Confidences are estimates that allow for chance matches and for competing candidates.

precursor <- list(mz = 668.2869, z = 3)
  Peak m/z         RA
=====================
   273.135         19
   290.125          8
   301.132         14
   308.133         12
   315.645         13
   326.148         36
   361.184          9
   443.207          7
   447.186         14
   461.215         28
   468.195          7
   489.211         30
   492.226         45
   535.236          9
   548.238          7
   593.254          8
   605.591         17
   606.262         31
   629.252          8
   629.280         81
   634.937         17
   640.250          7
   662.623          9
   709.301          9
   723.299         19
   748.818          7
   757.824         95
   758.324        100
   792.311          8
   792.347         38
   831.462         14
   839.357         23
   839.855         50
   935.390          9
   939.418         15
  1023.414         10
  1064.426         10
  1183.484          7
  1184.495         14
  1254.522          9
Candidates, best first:
* TSHYPYADEFYHMADR (0.99)
PTMs: none | Chemical formula: C90H119N23O28S | Precursor mass error: +3.6 ppm
Ion assignments:
273.135 → HY-CO internal
301.132 → HY internal
308.133 → b3-H2O
326.148 → b3
361.184 → y3
447.186 → PYAD internal
461.215 → a4
468.195 → b8++
489.211 → b4
492.226 → y4
605.591 → y14+++
606.262 → b10++
629.280 → y5
709.301 → y11++
723.299 → PYADEF internal
748.818 → y12-H2O++
757.824 → y12++
758.324 → y12++ 13C
792.347 → y6
839.357 → y13++
935.390 → b8
939.418 → y7
1064.426 → b9
1183.484 → y9
1254.522 → y10

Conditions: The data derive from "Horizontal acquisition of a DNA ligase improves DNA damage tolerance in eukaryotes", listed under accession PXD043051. Species: Adineta vaga. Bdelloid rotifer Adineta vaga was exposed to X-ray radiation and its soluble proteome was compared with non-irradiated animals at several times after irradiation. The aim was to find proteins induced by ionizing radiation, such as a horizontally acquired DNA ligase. Experimental condition: material: whole animal soluble protein extract. Protein digestion was performed with trypsin. Run on timsTOF Pro.